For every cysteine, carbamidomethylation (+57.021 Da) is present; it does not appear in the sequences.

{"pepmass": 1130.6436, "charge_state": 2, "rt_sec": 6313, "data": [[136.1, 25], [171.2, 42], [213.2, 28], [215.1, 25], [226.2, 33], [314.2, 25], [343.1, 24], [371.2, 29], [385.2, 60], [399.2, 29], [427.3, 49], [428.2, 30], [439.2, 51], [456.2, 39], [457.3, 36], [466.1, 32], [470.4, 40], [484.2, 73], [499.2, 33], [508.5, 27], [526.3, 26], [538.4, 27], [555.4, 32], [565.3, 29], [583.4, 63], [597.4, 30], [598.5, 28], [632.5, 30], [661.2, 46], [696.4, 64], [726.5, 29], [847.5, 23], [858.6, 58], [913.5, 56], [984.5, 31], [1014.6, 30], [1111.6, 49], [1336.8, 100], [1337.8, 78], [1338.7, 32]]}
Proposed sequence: LGVDVVLVEPQPTPLASVLGEK
Assignment confidence: 0.90
Formula: C103H174N24O32
Explained intensity: 44%
Bond coverage: 10 of 21
Neutral mass: 2259.273 Da
Order taken from the database: L1-G2, V3-D4, V8-E9, P10-Q11, P14-A16, S17-K22
Fragment matches: {"y6": 632.5, "y9": 913.5, "y10": 1014.6, "y11": 1111.6, "y13": 1336.8, "b2": 171.2, "b4": 385.2, "b5": 484.2, "b6": 583.4, "b7": 696.4, "b6-H2O": 565.3, "a6": 555.4, "y13 iso1": 1337.8}

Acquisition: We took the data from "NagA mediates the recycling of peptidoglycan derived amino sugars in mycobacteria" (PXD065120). Source species: Mycolicibacterium smegmatis. The sample: material: whole cells; medium: Middlebrook 7H9; time: mid-exponential phase (OD600 0.8); genotype: wild type. Cleaved with trypsin. Recorded on Orbitrap Fusion. Expect fragment mass errors of up to 0.5 m/z.